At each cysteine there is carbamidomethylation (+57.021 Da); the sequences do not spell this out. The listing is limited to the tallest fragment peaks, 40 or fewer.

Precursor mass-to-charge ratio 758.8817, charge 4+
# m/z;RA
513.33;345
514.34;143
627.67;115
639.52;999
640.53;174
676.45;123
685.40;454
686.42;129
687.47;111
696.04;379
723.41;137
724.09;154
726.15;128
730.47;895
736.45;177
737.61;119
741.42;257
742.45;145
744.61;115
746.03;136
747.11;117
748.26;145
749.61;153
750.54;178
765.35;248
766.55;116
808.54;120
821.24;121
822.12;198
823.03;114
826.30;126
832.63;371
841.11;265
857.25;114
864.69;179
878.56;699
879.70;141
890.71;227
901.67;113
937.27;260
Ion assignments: 513.33 [y4], 514.34 [y4 isotope], 639.52 [y11++], 685.40 [b14++], 696.04 [y12++], 765.35 [b15++], 822.12 [b16++], 826.30 [y7], 832.63 [y14++], 878.56 [b17++]
Best candidate: DGSASGTTLLEALDCILPPTRPTDKPLR with a calcium ion in place of two protons (+37.947 Da); the site is not settled (confidence 40%)
Observed mass: 3031.498 Da

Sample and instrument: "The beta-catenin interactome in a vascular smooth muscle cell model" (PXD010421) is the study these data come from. The sample is from Rattus norvegicus. Recorded for this sample: strain: A10 (ATCC CRL-1476); material: aortic vascular smooth muscle cells; medium: high glucose DMEM with 10% fetal bovine serum; treatment: anti-beta-catenin antibody pull-down; extract: immunoprecipitate eluate. Protease for the digest: trypsin. Acquired on LTQ Orbitrap Elite with CID. Fragment m/z values are accurate only to about 0.5.